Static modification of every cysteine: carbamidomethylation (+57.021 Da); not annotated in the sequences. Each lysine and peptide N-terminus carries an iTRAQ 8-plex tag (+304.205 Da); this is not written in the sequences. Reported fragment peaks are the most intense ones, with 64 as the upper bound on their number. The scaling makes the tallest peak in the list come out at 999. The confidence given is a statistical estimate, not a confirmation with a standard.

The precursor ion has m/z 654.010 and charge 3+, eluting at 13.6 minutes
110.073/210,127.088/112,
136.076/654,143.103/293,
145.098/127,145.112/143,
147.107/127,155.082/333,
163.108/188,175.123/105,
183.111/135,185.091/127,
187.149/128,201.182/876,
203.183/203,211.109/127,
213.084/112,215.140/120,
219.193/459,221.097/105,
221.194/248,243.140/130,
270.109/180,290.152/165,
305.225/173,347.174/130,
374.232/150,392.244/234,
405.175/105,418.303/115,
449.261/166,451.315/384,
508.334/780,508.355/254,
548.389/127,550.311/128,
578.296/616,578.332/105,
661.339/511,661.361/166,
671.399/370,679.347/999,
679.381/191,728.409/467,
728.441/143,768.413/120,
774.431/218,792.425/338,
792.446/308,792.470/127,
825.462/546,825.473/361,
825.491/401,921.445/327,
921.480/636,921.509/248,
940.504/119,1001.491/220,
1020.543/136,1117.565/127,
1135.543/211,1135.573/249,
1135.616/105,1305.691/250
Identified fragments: 679.347 (b_4); 508.334 (y_2); 136.076 (immonium Y); 921.480 (b_6); 578.296 (b_3); 661.339 (b_4-H2O); 728.409 (y_4); 451.315 (y_1); 671.399 (y_3); 825.473 (y_5); 792.446 (b_5); 1135.573 (b_8); 392.244 (b_1); 774.431 (b_5-H2O); 270.109 (int(DPG)); 449.261 (b_2); 1020.543 (b_7); 550.311 (a_3); 1117.565 (b_8-H2O); 940.504 (y_6)
Candidate sequences:
  SGETLEVDPGYGK | 99%
PTMs: only the fixed ones; Chemical formula: C72[13C]14H138N20[15N]2O29; Monoisotopic mass: 1959.0410 Da; Share of listed intensity explained: 46%; Bond coverage: 12 of 12; From protein: C2H2-type domain-containing protein (Ahy_A06g027933, A0A445CQ48); Protein positions: 10-22; Organism: Arachis hypogaea; Observed mass: 1959.008 Da; Residues the ladder does not order: none

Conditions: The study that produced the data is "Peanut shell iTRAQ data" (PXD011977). The biological material was derived from Arachis hypogaea. Sample conditions: run type: fraction series; material: shell; extract: high-pH reversed-phase peptide fraction; itraq channels: mixed treatment conditions. Digestion was done with trypsin. Run on TripleTOF 5600.